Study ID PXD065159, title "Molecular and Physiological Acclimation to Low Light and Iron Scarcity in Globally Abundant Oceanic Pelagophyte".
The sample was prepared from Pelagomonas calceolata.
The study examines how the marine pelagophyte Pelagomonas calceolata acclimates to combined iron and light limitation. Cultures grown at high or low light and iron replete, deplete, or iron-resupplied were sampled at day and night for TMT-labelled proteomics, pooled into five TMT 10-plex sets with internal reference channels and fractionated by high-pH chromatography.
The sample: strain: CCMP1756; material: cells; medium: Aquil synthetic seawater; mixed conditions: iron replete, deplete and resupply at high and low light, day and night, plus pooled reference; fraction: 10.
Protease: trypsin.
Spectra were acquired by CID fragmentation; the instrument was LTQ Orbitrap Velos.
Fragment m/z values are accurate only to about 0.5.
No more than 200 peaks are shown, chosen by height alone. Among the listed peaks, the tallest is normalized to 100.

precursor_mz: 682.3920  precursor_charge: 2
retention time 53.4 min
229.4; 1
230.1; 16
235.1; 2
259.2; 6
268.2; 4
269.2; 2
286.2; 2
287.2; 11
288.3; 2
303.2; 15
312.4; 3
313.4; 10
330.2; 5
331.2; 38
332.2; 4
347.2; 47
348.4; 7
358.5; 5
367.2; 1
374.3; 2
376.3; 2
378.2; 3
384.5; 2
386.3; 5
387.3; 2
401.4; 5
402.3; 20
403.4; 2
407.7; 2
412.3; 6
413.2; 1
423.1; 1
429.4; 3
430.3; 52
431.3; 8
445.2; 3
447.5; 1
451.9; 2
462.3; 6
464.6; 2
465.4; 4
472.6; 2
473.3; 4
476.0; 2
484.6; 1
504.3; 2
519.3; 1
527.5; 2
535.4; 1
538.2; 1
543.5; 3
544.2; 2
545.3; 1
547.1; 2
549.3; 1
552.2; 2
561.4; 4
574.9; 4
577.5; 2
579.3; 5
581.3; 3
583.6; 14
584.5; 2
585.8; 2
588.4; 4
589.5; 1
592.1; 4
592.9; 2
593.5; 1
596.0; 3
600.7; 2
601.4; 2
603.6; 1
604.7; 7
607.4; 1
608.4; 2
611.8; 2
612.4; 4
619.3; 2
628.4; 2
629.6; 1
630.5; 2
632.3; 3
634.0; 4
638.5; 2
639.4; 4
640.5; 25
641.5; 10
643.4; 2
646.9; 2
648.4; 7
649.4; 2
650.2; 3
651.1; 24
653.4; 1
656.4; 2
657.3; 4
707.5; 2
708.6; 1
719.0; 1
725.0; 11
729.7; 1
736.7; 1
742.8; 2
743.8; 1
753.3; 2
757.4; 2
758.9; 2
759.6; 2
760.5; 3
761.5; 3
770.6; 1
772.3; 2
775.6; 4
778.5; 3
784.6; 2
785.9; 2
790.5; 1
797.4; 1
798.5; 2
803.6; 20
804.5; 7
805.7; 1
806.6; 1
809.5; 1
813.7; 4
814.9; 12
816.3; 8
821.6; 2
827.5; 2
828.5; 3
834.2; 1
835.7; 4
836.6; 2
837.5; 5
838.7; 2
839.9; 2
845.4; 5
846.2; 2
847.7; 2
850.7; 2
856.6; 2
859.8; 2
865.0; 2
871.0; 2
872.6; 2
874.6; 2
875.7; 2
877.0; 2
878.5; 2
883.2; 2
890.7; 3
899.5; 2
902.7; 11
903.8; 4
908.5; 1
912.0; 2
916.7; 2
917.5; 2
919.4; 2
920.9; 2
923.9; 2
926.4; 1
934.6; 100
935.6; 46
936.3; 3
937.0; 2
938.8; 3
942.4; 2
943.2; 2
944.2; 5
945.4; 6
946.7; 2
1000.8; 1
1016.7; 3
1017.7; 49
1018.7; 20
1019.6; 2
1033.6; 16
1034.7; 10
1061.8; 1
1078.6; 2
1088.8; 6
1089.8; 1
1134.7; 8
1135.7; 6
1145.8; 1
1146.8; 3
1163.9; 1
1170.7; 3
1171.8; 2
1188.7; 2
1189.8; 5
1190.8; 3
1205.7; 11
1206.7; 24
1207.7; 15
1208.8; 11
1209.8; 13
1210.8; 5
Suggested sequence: (tmt)-TVPIYVDATR [near certain, 99%]
PTMs: a TMT 6/10/11-plex tag on the N-terminus
Formula: C59[13C]4H103N14[15N]O18
Calculated monoisotopic mass: 1362.7710 Da
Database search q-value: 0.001
Source protein: Uncharacterized protein (PCAL00307_LOCUS5797, A0A7S3ZQA9)
Residues: 373-382
Species: Pelagomonas calceolata
Observed mass: 1362.769 Da
Order taken from the database: none
Identified fragments: 259.2 y2-NH3+, 303.2 a1+, 330.2 y3-NH3+, 331.2 b1+, 347.2 y3+, 402.3 a2+, 412.3 b2-H2O+, 413.2 b2-H2O+ isotope, 430.3 b2+, 431.3 b2+ isotope, 462.3 y4+, 561.4 y5+, 640.5 b4+, 641.5 b4+ isotope, 803.6 b5+, 804.5 b5+ isotope, 837.5 y7+, 902.7 b6+, 903.8 b6+ isotope, 934.6 y8+, 935.6 y8+ isotope, 1016.7 y9-NH3+, 1017.7 b7+, 1018.7 b7+ isotope, 1033.6 y9+, 1034.7 y9+ isotope, 1088.8 b8+, 1089.8 b8+ isotope, 1189.8 b9+, 1190.8 b9+ isotope